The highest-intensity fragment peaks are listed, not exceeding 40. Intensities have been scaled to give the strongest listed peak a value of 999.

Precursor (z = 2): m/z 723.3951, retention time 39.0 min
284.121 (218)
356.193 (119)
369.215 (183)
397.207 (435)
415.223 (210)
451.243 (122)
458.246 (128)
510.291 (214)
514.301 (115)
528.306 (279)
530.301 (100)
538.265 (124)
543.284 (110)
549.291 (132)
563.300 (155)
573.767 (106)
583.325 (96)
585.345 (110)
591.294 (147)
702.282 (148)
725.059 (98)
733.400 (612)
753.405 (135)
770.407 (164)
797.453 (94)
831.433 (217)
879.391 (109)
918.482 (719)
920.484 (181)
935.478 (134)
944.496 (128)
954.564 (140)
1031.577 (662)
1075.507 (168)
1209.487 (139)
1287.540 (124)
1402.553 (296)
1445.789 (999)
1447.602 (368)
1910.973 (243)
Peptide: EATIIGQGIGM[Oxidation]ALR
Match probability: 0.90
Modifications: oxidation on M11; Chemical formula: C61H108N18O20S; Calculated monoisotopic mass: 1444.7708 Da; Mass error: +3.4 ppm; Intensity explained: 55%; Precursor neutral mass: 1444.776 Da; Stretches of unproven order: E1-I4, G6-Q7, G10-R14
Peak identities: parent = 1445.789; y9 = 918.482; y10 = 1031.577; y7 = 733.400; b4-H2O = 397.207; b5 = 528.306; b3-H2O = 284.121; b5-H2O = 510.291; b4 = 415.223; b8 = 770.407; y5 = 563.300; y9-NH3 2+ = 451.243; internal IGQG = 356.193

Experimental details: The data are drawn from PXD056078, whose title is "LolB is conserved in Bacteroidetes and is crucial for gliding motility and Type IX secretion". The sample comes from Flavobacterium johnsoniae. Enzymatic digestion was performed using trypsin. Acquisition instrument: timsTOF Pro.